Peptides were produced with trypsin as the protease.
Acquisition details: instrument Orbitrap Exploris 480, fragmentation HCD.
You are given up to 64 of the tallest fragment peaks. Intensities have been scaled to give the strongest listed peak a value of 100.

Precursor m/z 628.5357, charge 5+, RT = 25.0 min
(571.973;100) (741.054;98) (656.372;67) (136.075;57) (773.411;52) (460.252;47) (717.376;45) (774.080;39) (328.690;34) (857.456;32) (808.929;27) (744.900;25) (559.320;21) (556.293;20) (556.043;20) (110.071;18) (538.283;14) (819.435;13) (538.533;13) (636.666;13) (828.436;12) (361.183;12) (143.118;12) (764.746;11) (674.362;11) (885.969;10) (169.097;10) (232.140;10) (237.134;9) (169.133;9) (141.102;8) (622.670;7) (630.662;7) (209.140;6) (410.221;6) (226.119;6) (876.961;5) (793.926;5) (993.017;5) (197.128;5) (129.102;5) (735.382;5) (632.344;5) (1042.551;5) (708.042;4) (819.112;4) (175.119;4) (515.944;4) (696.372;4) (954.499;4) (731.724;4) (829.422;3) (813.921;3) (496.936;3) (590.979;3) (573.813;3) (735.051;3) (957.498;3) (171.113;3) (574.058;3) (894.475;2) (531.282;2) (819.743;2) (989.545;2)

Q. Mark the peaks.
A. y1 at 175.12, y2 at 232.14, y3 at 361.18, y4 at 460.25, y5 at 559.32, y6 at 656.37, y6(2+) at 328.69, y7 at 819.44, y7(2+) at 410.22, y9 at 989.55, y15(3+) at 556.29, b2 at 237.13, b14(2+) at 793.93, b16(2+) at 885.97, b16(3+) at 590.98, b17(2+) at 954.50, b17(3+) at 636.67, b18(3+) at 674.36, b19(3+) at 717.38, b20(3+) at 741.05, b21(3+) at 774.08, b22(3+) at 828.44, b16-18(2+) at 876.96, a2 at 209.14, internal AV-28 at 143.12, internal PV-28 at 169.13, internal AV at 171.11, internal PV at 197.13, imm H at 110.07, imm Y at 136.08

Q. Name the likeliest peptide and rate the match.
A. HVDGKELHIRLSSNPSHLEAVYPVVEGR
Reliability: confident, 99%

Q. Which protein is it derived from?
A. oxoglutarate dehydrogenase (succinyl-transferring) (Amuc_1693, B2UM67), residues 291 to 318.

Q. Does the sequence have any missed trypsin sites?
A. 2 left uncut: after K5 and R10.

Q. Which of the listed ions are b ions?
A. b2, b14, b16, b17, b18, b19, b20, b21 and b22.